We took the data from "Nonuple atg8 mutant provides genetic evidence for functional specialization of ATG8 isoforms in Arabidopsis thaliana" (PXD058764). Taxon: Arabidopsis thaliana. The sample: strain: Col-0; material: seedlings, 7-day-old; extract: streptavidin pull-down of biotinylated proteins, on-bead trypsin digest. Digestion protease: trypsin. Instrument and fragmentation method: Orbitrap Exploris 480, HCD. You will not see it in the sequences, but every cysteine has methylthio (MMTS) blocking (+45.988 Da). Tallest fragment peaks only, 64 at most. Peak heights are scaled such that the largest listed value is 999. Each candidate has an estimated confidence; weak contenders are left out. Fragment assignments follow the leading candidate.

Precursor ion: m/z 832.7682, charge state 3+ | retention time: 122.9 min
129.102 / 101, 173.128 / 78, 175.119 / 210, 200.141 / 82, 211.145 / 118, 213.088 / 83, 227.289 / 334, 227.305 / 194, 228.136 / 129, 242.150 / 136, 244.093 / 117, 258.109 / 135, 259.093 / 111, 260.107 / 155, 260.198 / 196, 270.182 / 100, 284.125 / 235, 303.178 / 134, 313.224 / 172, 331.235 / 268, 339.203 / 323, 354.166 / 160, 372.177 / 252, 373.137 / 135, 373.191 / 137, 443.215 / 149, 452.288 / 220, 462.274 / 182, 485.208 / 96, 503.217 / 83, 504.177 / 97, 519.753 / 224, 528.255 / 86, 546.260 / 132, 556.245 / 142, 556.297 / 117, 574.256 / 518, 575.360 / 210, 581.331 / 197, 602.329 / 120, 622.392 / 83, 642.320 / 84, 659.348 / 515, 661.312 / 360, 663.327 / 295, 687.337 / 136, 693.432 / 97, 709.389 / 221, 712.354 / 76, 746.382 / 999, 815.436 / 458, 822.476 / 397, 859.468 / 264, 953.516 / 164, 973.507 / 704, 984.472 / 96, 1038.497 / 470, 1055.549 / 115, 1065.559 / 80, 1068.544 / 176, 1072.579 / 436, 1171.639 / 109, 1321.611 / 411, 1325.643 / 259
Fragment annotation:
mz,ion
175.12,y1 +R
303.18,y2 +Q
602.33,y5 +GEL
659.35,y6 +G
746.38,y7 +S
859.47,y8 +L
973.51,y9 +N
1072.58,y10 +V
1171.64,y11 +V
211.15,b2 +PL
339.20,b3 +Q
452.29,b4 +I
581.33,b5 +E
709.39,b6 +Q
822.48,b7 +L
953.52,b8 +M
1068.54,b9 +D
1325.64,b11 +QE
642.32,y6-NH3
1055.55,y10-NH3
200.14,int NL-CO
228.14,int NL
242.15,int LQ
244.09,int DQ
258.11,int EQ
373.14,int DQE
373.19,int QLM
504.18,int MDQE
Peptide matches:
1. PLQIEQLMDQEVVNLSGGELQR - 90%
Chemical formula: C106H178N30O37S | Mass error: +5.5 ppm | Intensity explained: 49% | Cleavages seen: 17 of 21 | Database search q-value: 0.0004 | Observed mass: 2495.283 Da | Residues whose order the peaks leave open: P1-L2, Q10-E11, G18-L20